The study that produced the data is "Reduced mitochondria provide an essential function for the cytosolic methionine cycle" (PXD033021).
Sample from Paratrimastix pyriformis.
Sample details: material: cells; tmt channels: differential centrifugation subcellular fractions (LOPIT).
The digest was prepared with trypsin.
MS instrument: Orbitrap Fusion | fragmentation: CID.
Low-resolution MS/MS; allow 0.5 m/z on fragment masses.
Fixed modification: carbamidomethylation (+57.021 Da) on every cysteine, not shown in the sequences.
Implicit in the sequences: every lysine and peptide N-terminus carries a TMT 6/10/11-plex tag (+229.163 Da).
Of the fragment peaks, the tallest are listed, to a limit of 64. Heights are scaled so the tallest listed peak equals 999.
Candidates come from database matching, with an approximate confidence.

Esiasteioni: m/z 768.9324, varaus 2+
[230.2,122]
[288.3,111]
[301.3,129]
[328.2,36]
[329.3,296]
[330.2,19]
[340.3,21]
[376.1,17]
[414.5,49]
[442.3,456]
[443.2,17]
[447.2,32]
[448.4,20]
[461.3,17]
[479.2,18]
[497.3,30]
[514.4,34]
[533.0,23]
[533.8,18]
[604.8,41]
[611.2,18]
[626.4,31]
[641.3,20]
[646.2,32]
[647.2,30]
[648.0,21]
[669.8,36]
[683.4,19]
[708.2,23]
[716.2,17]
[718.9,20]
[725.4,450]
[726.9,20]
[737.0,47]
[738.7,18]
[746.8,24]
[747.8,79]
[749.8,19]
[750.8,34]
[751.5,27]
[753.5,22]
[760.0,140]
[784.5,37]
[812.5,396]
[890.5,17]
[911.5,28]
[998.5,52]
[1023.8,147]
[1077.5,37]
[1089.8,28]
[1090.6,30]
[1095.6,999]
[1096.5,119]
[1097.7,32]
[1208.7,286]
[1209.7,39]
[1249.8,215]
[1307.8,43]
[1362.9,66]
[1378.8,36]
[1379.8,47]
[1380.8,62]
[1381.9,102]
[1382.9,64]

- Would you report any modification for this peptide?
  No, there is none to report.

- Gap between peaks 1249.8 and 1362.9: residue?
  The interval measures 113.1 and matches leucine or isoleucine (L/I), residue mass 113.1.

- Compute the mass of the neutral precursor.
  Taking the proton mass 1.00728 off the m/z and then multiplying by 2 gives 1535.850 Da.

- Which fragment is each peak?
  y2 (288.3), a1 (301.3), b1 (329.3), a2 (414.5), b2 (442.3), b2 iso1 (443.2), y4-NH3 (497.3), y4 (514.4), b4 (626.4), y6 (725.4), prec-H2O 2+ (760.0), a6 (784.5), b6 (812.5), y8 (911.5), y9 (998.5), b8 (1023.8), y10-H2O (1077.5), y10 (1095.6), y10 iso1 (1096.5), y11 (1208.7), y11 iso1 (1209.7), b10 (1249.8), b11 (1362.9)

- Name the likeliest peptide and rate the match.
  1. VLPSGEPNPELR: 0.99

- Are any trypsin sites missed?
  No missed cleavages.